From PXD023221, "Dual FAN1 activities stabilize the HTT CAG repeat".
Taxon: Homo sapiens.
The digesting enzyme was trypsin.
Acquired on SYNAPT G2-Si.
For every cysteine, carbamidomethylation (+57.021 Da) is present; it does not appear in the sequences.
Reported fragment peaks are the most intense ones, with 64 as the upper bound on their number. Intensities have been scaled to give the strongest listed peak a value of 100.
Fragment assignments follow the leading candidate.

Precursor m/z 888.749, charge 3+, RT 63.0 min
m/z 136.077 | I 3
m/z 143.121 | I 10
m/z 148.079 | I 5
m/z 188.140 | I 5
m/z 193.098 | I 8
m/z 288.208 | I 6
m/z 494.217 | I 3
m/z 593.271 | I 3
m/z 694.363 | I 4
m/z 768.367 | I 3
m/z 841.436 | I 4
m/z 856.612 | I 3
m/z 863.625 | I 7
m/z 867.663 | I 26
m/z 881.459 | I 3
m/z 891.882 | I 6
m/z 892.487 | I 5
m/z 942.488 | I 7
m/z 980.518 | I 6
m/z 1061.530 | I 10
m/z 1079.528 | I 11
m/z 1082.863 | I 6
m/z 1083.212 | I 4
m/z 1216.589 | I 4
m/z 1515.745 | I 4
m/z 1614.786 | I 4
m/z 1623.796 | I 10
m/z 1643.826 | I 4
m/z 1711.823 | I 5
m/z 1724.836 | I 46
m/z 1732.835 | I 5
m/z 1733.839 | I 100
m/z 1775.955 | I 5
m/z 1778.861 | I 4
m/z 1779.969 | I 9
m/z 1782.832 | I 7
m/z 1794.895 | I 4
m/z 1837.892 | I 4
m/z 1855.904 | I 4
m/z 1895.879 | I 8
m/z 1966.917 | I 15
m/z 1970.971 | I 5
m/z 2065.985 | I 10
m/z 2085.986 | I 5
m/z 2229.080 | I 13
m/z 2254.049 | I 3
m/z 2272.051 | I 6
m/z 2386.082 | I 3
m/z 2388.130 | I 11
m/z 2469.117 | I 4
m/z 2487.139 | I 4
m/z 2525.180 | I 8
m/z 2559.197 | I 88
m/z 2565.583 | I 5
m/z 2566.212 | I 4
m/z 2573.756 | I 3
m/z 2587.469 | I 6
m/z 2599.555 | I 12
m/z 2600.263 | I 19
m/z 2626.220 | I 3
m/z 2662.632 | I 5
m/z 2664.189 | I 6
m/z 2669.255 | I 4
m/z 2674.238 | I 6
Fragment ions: y2 = 288.208; y5 = 694.363; y6 = 841.436; y7 = 942.488; y8 = 1079.528; y9 = 1216.589; y11 = 1515.745; y12 = 1643.826; b15 = 1970.971; y8-H2O = 1061.530; y16-CH4SO = 2085.986; y17-CH4SO = 2272.051; y19-CH4SO = 2487.139; imm Y = 136.077
Possible sequences:
#1 ITNWDDM[Oxidation]EKIWHHTFYNELR (0.85)
#2 other (0.15)
Modifications: oxidation on M7 | Matched intensity: 12% | Neutral mass: 2663.225 Da | Residues the ladder does not order: I1-E8, I10-W11, Y16-E18, L19-R20